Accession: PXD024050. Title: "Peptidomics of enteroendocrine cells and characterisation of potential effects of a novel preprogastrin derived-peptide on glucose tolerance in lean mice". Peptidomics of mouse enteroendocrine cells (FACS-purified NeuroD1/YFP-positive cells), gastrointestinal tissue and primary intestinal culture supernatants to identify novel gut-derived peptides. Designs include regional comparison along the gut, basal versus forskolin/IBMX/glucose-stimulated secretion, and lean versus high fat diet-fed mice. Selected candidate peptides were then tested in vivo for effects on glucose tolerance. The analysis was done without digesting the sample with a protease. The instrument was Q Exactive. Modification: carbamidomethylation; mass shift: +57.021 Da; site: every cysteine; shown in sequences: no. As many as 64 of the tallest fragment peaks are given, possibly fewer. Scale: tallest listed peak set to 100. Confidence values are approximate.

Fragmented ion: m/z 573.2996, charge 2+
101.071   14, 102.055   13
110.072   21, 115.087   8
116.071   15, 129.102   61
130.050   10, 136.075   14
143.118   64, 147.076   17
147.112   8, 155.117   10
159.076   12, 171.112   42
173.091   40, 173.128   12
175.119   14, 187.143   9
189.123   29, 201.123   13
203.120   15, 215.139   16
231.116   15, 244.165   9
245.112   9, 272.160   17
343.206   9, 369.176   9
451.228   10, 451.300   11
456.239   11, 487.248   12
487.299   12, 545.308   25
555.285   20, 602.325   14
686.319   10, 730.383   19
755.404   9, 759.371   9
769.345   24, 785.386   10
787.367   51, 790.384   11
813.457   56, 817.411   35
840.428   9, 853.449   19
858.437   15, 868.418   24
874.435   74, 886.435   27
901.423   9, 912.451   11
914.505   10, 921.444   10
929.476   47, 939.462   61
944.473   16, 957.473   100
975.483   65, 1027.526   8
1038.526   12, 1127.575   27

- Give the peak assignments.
  189.12 y(2) +VA | 487.30 y(5) +RAA | 602.33 y(6) +D | 730.38 y(7) +Q | 817.41 y(8) +S | 874.44 y(9) +G | 975.48 y(10) +T | 171.11 b(2) +GL | 272.16 b(3) +T | 886.44 b(9) | 957.47 b(10) +A | 868.42 b(9)-H2O | 939.46 b(10)-H2O | 1038.53 b(11)-H2O | 143.12 a(2) | 244.17 a(3) | 858.44 a(9) | 929.48 a(10) | 159.08 int. TG | 187.14 int. LT-CO | 215.14 int. LT | 101.07 Imm-Q

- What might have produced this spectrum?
  GLTGSQDRAAVA
P(correct): 0.99

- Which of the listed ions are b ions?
  b2, b3, b9 and b10.

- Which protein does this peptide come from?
  Ubiquitin-like modifier-activating enzyme 1 (Uba1, Q02053), residues 777 to 788.

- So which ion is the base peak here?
  The annotation at m/z 957.473 is b(10), which stands for the first 10 residues (GLTGSQDRAA), charge 1+.

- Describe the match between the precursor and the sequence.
  The deviation from the calculated m/z of 573.2991 is +0.9 ppm.